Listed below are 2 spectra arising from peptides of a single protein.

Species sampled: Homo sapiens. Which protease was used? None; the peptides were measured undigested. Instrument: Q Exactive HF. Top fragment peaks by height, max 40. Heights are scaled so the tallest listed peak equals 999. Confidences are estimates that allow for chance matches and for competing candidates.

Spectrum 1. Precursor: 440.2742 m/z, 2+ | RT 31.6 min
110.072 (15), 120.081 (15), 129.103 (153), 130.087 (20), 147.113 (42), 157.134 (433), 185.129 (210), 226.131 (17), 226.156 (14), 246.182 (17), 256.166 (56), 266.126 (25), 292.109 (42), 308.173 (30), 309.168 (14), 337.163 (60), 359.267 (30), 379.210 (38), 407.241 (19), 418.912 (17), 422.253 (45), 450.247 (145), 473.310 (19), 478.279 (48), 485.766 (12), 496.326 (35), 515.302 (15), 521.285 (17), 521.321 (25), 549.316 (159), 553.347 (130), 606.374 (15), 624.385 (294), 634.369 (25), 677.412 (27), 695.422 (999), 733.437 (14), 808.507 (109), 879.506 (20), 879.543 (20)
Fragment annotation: 695.42 (y7); 157.13 (a2); 624.39 (y6); 185.13 (b2); 129.10 (y1-H2O); 553.35 (y5); 808.51 (y8); 337.16 (internal-AAGH); 256.17 (b3); 147.11 (y1); 379.21 (internal-AGHL); 496.33 (y4); 308.17 (internal-GHL); 359.27 (y3); 266.13 (internal-AGH); 634.37 (b7); 130.09 (y1-NH3); 879.54 (p); 407.24 (internal-GHLV); 246.18 (y2); 521.29 (b6); 110.07 (imm. H); 606.37 (a7); 733.44 (b8)
Rank 1: ALAAGHLVK
Posterior probability: 99%

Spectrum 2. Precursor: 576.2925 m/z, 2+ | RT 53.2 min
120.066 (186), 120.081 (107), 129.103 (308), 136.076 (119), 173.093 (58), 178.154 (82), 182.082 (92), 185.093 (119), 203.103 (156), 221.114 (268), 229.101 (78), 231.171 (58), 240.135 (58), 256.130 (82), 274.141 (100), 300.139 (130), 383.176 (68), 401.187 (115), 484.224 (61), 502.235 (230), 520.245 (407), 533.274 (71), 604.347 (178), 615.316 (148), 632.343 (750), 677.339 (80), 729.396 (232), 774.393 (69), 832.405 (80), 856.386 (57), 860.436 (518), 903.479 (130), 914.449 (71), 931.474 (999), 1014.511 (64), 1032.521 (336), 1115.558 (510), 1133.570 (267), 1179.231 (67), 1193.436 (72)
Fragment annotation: 931.47 (b8); 632.34 (b5); 860.44 (b7); 520.25 (y5); 1032.52 (b9); 221.11 (y2); 729.40 (b6); 502.24 (y5-H2O); 120.07 (y1); 604.35 (a5); 203.10 (y2-H2O); 615.32 (b5-NH3); 300.14 (internal-PMA); 903.48 (a8); 401.19 (internal-PMAT); 120.08 (imm. F); 274.14 (y3-H2O); 229.10 (internal-PM); 533.27 (b4); 914.45 (b8-NH3); 1014.51 (b9-H2O); 173.09 (internal-AT); 240.14 (b2-H2O)
Rank 1: KEFQVPMATT
Posterior probability: 99%

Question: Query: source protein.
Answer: 3-hydroxy-3-methylglutaryl-coenzyme A reductase (HMGCR, P04035).

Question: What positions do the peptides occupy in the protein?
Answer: KEFQVPMATT (549-558), ALAAGHLVK (856-864).

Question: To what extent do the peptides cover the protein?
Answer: The peptides include 19 of the 888 residues of the protein (2%).